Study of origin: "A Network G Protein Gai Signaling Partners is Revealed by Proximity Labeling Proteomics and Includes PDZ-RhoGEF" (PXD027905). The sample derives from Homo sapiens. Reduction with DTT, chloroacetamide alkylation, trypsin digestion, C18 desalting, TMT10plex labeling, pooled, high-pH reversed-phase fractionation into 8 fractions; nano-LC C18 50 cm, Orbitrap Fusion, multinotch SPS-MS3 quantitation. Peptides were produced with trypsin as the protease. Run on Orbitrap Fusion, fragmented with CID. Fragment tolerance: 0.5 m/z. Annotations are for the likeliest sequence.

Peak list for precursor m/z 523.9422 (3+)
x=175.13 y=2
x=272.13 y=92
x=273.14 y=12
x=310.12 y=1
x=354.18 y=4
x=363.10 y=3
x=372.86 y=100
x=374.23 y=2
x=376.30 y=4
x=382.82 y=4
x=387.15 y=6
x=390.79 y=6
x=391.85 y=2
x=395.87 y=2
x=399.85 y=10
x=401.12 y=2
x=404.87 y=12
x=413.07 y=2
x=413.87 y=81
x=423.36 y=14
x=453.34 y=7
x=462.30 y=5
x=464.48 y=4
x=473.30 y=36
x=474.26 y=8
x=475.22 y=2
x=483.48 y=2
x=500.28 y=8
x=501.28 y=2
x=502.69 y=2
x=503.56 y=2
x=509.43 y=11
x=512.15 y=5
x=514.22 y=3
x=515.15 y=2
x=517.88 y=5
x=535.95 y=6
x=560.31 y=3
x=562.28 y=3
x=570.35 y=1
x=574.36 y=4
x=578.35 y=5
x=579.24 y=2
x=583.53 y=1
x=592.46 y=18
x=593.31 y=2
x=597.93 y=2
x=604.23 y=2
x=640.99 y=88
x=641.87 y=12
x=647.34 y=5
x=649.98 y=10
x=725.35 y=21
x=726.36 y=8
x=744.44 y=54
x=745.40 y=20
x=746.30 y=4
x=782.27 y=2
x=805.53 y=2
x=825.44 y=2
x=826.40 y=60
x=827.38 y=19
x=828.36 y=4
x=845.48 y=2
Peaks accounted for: y2 = 272.13, y6++ = 372.86, a2 = 376.30, y3 = 387.15, b6-H2O++ = 404.87, b6++ = 413.87, y7++ = 423.36, b7-H2O++ = 453.34, b7++ = 462.30, b3-H2O = 473.30, b3-H2O 13C = 474.26, y4 = 500.28, y4 13C = 501.28, b8++ = 535.95, b4-H2O = 560.31, b4 = 578.35, b4 13C = 579.24, b9++ = 592.46, b10-H2O++ = 640.99, y5 = 647.34, b10++ = 649.98, b5 = 725.35, y6 = 744.44, y6 13C = 745.40, b6 = 826.40, b6 13C = 827.38, y7 = 845.48
Interpretation: (+229.16)-SSSSFTPFIDPR - 99%
Modified residues: a TMT 6/10/11-plex tag on the N-terminus
Molecular formula: C68[13C]4H109N16[15N]O22
Calculated monoisotopic mass: 1568.8038 Da
Mass error: +0.6 ppm
Explained intensity: 83%
Bonds covered: 7 of 11
Taxon: Homo sapiens
Stretches of unproven order: S1-S4, P11-R12